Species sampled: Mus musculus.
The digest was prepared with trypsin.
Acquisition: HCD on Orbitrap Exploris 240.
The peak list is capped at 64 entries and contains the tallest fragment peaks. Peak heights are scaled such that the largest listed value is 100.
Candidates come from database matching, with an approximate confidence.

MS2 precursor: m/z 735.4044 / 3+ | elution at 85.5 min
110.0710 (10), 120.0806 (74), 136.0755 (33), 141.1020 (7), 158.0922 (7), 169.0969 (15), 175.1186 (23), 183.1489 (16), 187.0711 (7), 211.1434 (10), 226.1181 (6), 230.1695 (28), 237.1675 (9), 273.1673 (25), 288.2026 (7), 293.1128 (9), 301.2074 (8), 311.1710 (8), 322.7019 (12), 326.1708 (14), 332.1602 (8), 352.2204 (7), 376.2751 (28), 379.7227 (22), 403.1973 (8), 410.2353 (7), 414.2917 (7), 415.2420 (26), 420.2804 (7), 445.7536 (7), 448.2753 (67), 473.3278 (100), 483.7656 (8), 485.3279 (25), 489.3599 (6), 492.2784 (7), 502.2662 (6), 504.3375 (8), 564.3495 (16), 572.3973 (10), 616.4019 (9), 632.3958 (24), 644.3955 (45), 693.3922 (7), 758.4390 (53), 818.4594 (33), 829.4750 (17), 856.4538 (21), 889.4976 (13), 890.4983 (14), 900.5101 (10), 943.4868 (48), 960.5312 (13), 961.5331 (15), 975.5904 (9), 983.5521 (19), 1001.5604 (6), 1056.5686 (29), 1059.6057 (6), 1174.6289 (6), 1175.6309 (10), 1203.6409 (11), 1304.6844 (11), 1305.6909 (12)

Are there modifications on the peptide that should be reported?
Yes, it is modified: a TMT 6/10/11-plex tag on the N-terminus.

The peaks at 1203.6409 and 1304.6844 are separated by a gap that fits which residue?
Observed difference: 101.0435. Matching residue: threonine (T). Residue mass: 101.0477.

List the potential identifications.
[TMT6plex]-AFPVNAATFLSYEYLLR (confidence 99%)

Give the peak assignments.
- 120.0806: F immonium
- 448.2753: b2
- 758.4390: b5
- 943.4868: y7
- 644.3955: b4
- 136.0755: Y immonium
- 1056.5686: y8
- 230.1695: whole tag
- 175.1186: y1
- 856.4538: y6
- 983.5521: b8-H2O
- 829.4750: b6
- 564.3495: y4
- 1305.6909: y10 M+1
- 1203.6409: y9
- 1304.6844: y10
- 900.5101: b7
- 293.1128: internal YE
- 616.4019: a4
- 301.2074: b1
- 311.1710: internal PVN
- 693.3922: y5
- 288.2026: y2
- 420.2804: a2
- 158.0922: y1-NH3
- 1001.5604: b8

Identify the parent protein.
Solute carrier family 25 member 45 (Slc25a45, Q8CFJ7), residues 269 to 285.

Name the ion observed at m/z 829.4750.
The identity of the m/z 829.4750 peak is b6: the first 6 residues (AFPVNA), charge 1+.

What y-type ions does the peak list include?
y1, y2, y4, y5, y6, y7, y8, y9 and y10.

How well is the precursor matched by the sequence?
The m/z should be 735.4033 in theory, so the error is +1.5 ppm.